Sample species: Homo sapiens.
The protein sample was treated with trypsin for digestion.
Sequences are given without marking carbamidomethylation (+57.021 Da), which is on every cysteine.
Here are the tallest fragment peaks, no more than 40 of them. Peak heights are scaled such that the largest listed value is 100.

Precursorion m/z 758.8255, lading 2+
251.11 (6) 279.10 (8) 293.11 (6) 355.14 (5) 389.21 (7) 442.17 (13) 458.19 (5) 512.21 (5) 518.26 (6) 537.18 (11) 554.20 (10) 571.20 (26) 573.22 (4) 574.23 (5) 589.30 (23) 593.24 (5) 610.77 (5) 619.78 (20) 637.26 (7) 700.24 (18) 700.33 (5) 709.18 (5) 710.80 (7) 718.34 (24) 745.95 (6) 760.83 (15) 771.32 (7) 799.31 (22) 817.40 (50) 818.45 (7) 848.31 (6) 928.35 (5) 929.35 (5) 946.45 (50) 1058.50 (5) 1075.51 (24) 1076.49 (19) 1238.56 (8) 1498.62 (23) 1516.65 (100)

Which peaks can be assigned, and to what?
389.21 y4, 518.26 y5 +E, 589.30 y6 +A, 718.34 y7 +E, 817.40 y8 +V, 946.45 y9 +E, 1075.51 y10 +E, 1238.56 y11 +Y, 619.78 y11^2, 279.10 b2 +YD, 571.20 b4 +YE, 700.24 b5 +E, 799.31 b6 +V, 928.35 b7 +E, 700.33 y7-H2O, 610.77 y11-H2O^2, 251.11 a2, 771.32 a6, 1516.65 parent, 293.11 YE internal, 537.18 DYEE internal, 929.35 b7 13C

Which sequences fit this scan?
YDYEEVEAEGANK
Match confidence: 99%
Also possible: none in contention

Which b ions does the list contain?
b2, b4, b5, b6 and b7.

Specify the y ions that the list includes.
y4, y5, y6, y7, y8, y9, y10 and y11.

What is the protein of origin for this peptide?
Phosphoglucomutase-1 (PGM1, P36871), residues 428 to 440.

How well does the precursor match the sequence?
Calculated m/z 758.8255 implies an error of -0.1 ppm.